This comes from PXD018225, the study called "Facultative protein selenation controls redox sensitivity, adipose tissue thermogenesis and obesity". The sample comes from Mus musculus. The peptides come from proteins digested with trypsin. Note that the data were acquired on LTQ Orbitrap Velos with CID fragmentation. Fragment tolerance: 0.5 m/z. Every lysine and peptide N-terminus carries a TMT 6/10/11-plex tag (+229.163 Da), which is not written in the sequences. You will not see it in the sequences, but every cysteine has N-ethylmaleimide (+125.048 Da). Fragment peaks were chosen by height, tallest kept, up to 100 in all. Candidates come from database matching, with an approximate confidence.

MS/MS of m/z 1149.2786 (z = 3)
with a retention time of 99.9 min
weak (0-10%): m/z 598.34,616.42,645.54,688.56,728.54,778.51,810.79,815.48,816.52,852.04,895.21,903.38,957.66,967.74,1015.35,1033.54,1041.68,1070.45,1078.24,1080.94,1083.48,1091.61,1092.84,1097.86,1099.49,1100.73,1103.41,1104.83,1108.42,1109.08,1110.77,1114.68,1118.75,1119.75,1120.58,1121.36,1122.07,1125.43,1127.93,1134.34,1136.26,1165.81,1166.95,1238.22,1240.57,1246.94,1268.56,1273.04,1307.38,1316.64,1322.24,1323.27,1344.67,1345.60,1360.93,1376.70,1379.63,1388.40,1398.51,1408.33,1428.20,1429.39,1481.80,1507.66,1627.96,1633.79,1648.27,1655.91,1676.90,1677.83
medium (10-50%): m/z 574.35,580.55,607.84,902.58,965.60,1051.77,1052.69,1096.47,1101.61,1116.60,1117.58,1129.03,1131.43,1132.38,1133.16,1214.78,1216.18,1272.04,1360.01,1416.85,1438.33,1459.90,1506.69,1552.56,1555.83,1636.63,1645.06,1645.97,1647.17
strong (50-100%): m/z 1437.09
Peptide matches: {"IGQSLSSLTCPAEQGIMSEKLDSLQAR": "near certain, 99%"}
Matched intensity: 34%; From protein: Microtubule-actin cross-linking factor 1, isoforms 6/7 (Macf1, Q69ZZ9); Species: Mus musculus
Peak assignments: 1437.09 -> b(22)^2; 574.35 -> y(5); 1552.56 -> y(26)^2; 1116.60 -> b(9); 1459.90 -> y(24)^2; 1360.01 -> y(22)^2; 1636.63 -> b(26)^2; 1506.69 -> y(11); 1051.77 -> y(17)^2; 580.55 -> y(8)^2; 1216.18 -> y(19)^2; 902.58 -> b(7); 1379.63 -> b(21)^2; 728.54 -> b(5); 1344.67 -> b(10); 1507.66 -> y(11) iso1; 1345.60 -> b(10) iso1; 1677.83 -> y(13) iso1; 598.34 -> b(4)-NH3; 1676.90 -> y(13); 815.48 -> b(6)